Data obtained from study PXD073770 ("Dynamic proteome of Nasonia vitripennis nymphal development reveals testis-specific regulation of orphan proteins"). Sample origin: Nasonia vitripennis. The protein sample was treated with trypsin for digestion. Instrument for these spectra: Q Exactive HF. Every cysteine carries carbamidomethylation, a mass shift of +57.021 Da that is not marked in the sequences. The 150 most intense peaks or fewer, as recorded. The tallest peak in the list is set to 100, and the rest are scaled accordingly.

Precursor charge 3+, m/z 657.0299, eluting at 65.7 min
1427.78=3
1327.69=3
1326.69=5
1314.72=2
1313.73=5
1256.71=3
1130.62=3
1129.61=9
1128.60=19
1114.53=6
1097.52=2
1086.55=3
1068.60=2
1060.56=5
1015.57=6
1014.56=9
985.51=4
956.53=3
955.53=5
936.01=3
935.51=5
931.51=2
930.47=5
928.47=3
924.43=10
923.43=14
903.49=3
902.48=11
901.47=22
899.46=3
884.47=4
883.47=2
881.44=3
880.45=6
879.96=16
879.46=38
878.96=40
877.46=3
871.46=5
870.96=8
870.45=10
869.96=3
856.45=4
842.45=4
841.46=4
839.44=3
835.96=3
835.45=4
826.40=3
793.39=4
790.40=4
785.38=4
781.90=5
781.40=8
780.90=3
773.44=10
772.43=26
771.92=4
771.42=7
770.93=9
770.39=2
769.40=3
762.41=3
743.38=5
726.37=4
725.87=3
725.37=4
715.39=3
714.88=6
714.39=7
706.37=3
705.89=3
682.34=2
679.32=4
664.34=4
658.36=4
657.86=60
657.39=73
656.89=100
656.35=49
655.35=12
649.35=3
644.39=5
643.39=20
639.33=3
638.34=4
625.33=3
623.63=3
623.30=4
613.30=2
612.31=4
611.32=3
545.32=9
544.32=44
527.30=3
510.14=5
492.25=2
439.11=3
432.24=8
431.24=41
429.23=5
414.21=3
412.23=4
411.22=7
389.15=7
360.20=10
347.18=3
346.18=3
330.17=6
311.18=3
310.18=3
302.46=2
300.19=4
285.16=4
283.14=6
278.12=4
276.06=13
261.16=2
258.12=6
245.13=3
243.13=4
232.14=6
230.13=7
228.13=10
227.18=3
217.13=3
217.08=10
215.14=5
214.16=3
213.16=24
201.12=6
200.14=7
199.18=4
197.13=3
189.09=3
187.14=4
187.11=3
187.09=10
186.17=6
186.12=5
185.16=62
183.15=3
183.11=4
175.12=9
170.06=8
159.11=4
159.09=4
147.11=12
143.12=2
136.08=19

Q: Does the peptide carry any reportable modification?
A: The answer is no.

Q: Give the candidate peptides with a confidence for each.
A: VISELNGKNIEEVIAQGR - almost certain

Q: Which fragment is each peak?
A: 175.12 = y1, 183.11 = int IS-H2O, 185.16 = a2, 186.12 = int GK, 186.17 = a2 13C, 189.09 = int SE-CO, 200.14 = int LN-CO, 201.12 = int IS, 213.16 = b2, 214.16 = b2 13C, 215.14 = int EL-CO, 217.08 = int SE, 228.13 = int LN, 232.14 = y2, 243.13 = int EL, 285.16 = int LNG, 300.19 = b3, 330.17 = int ISE, 360.20 = y3, 411.22 = b4-H2O, 412.23 = b4-H2O 13C, 414.21 = y4-NH3, 429.23 = b4, 431.24 = y4, 432.24 = y4 13C, 527.30 = y5-NH3, 544.32 = y5, 545.32 = y5 13C, 639.33 = b6-NH3, 643.39 = y6, 644.39 = y6 13C, 655.35 = b12-NH3^2, 714.39 = y13^2, 714.88 = y13^2 13C, 715.39 = y13^2 13C2, 762.41 = y14-NH3^2, 770.93 = y14^2, 772.43 = y7, 773.44 = y7 13C, 835.45 = y15^2, 835.96 = y15^2 13C, 869.96 = y16-H2O^2, 870.45 = y16-NH3^2, 870.96 = y16-NH3^2 13C, 871.46 = y16-NH3^2 13C2, 878.96 = y16^2, 879.46 = y16^2 13C, 879.96 = y16^2 13C2, 883.47 = y8-H2O, 901.47 = y8, 902.48 = y8 13C, 903.49 = y8 13C2, 935.51 = y17^2, 936.01 = y17^2 13C, 955.53 = b9, 956.53 = b9 13C, 1014.56 = y9, 1015.57 = y9 13C, 1068.60 = b10, 1128.60 = y10, 1129.61 = y10 13C, 1130.62 = y10 13C2, 1256.71 = y11, 1313.73 = y12, 1326.69 = b12, 1327.69 = b12 13C, 1427.78 = y13

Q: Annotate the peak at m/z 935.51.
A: The ion observed at m/z 935.51 is y17^2. It represents the last 17 residues (ISELNGKNIEEVIAQGR), charge 2+.

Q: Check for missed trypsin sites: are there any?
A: 1; cleavage was missed after K8.

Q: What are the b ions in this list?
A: b2, b3, b4, b9, b10 and b12.